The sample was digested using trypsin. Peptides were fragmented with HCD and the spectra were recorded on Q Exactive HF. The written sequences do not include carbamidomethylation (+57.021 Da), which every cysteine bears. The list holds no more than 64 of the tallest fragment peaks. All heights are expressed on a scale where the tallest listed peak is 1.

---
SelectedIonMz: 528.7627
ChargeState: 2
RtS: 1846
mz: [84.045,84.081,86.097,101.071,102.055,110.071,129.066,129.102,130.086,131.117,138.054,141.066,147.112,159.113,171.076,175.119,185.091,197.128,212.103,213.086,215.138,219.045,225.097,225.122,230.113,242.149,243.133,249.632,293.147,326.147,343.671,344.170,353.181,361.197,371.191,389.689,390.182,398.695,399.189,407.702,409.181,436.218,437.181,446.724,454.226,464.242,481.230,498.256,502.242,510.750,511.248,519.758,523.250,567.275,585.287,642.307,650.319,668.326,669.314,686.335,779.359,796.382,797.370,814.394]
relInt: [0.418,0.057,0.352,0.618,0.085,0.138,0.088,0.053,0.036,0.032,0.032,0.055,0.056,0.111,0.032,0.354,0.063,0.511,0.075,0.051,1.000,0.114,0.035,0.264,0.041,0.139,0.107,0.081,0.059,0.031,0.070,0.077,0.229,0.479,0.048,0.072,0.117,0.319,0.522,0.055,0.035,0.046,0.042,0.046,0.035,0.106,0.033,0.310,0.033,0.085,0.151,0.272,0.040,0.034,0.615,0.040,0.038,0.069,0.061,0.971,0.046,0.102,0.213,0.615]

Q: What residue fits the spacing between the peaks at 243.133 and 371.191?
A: Gap of 128.058 observed, consistent with residue mass 128.059 for glutamine (Q).

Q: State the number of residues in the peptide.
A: Residues: 8.

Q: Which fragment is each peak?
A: 84.045 imm E-H2O; 86.097 imm L/I; 101.071 imm Q; 102.055 a1; 110.071 imm H; 175.119 y1; 212.103 internal QT-H2O; 215.138 a2; 225.097 internal SH; 225.122 b2-H2O; 230.113 internal QT; 242.149 internal LQ; 243.133 b2; 293.147 y4++; 326.147 internal TSH; 343.671 y5++; 344.170 y2-NH3; 353.181 b3-H2O; 361.197 y2; 371.191 b3; 398.695 y6-H2O++; 399.189 y6-NH3++; 407.702 y6++; 454.226 b4-H2O; 464.242 y7++; 481.230 y3-NH3; 498.256 y3; 519.758 prec-H2O++; 567.275 y4-H2O; 585.287 y4; 668.326 y5-H2O; 669.314 y5-NH3; 686.335 y5; 796.382 y6-H2O; 797.370 y6-NH3; 814.394 y6

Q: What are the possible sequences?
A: {"ELQTSHWR": "confident, 99%"}

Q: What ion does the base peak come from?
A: The peak at m/z 215.138 is the ion a2, which here means the first 2 residues (EL), charge 1+, minus CO.

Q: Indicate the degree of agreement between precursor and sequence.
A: The calculated m/z is 528.7647, so the error is -3.8 ppm.

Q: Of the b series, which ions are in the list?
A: b2 and b3.